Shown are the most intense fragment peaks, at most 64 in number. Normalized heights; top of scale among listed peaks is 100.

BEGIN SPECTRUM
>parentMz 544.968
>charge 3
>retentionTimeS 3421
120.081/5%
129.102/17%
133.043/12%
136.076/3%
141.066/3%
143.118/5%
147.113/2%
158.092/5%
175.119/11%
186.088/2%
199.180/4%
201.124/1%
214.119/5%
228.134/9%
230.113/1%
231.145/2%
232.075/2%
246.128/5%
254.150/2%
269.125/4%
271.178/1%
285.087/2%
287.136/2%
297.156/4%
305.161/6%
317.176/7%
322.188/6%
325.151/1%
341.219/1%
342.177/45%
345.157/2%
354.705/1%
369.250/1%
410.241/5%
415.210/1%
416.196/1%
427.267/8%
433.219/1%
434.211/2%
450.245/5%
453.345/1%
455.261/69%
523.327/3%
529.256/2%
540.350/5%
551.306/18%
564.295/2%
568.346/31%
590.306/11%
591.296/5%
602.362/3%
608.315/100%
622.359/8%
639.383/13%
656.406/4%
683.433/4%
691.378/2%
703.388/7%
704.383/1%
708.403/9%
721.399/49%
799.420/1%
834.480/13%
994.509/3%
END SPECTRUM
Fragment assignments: 608.315 (y_5) | 455.261 (b_4) | 721.399 (y_6) | 342.177 (b_3) | 568.346 (b_5) | 129.102 (a_1) | 639.383 (b_6) | 834.480 (y_7) | 133.043 (immonium C(cam)) | 590.306 (y_5-18) | 175.119 (y_1) | 427.267 (a_4) | 622.359 (b_6-17) | 703.388 (y_6-18) | 322.188 (y_2) | 305.161 (y_2-17) | 214.119 (b_2) | 540.350 (a_5) | 158.092 (y_1-17) | 120.081 (immonium F) | 450.245 (y_3) | 269.125 (internal GTQ-18) | 994.509 (y_8) | 287.136 (internal GTQ) | 186.088 (internal GQ) | 345.157 (internal LAC(cam)) | 232.075 (internal AC(cam)) | 799.420 (b_7) | 433.219 (y_3-17) | 230.113 (internal TQ) | 325.151 (b_3-17)
Best match: (cam)-VGQLLAC(cam)LIGTQFR
Confidence in the match: 0.75
Precursor neutral mass: 1631.882 Da

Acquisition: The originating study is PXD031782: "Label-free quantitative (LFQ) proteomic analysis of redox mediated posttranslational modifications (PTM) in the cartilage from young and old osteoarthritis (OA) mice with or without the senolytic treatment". organism=Mus musculus. Sample conditions: strain: C57BL/6; material: knee joint cartilage; health: osteoarthritis (anterior cruciate ligament transection). Proteolysis was carried out with trypsin. Mass spectrometer: Q Exactive HF.